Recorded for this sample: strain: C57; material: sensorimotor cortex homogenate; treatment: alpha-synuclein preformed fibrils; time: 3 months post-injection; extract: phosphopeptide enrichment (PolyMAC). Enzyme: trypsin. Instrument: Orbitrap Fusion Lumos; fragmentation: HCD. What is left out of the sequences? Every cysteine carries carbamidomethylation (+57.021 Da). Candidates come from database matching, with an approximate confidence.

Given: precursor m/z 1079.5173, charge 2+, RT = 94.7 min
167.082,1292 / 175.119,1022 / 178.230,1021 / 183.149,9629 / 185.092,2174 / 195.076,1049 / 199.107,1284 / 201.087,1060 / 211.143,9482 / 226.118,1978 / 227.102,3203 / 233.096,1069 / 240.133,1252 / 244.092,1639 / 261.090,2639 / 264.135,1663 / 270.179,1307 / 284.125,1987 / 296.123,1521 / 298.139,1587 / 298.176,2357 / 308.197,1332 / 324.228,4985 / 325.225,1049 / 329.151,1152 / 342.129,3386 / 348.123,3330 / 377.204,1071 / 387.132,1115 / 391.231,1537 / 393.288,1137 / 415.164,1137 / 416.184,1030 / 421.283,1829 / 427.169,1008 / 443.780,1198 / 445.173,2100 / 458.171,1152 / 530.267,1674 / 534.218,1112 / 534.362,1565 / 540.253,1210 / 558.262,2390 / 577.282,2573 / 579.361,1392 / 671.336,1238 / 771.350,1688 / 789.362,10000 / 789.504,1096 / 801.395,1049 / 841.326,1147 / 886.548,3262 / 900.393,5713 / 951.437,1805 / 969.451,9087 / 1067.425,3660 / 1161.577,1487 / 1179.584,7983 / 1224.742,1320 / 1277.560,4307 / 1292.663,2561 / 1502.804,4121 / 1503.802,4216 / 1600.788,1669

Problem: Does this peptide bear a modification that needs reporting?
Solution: Yes. What should be reported: phosphorylation on T12.

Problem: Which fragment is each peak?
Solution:
| m/z | ion |
|---|---|
| 377.20 | y3+ |
| 577.28 | y5+ |
| 789.36 | y7+ |
| 1067.43 | y9+ |
| 534.22 | y9++ |
| 1277.56 | y11+ |
| 1600.79 | y14+ |
| 261.09 | b2+ |
| 348.12 | b3+ |
| 445.17 | b4+ |
| 558.26 | b5+ |
| 771.35 | y7-H2O+ |
| 969.45 | y9-H3PO4+ |
| 1179.58 | y11-H3PO4+ |
| 1292.66 | y12-H3PO4+ |
| 1502.80 | y14-H3PO4+ |
| 427.17 | b4-H2O+ |
| 540.25 | b5-H2O+ |
| 233.10 | a2+ |
| 530.27 | a5+ |
| 284.13 | internal PDA |
| 298.18 | internal SPI |
| 308.20 | internal PIP |
| 324.23 | internal IPI |
| 421.28 | internal PIPI |
| 534.36 | internal PIPIL |
| 1503.80 | y14-H3PO4+ 13C |

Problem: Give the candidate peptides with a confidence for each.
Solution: MESPIPILPLPT(ph)PDAETEK
Posterior probability: 0.90

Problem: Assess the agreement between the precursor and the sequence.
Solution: Error -5.4 ppm vs. calculated m/z 1079.5231.

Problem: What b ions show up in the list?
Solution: b2, b3, b4 and b5.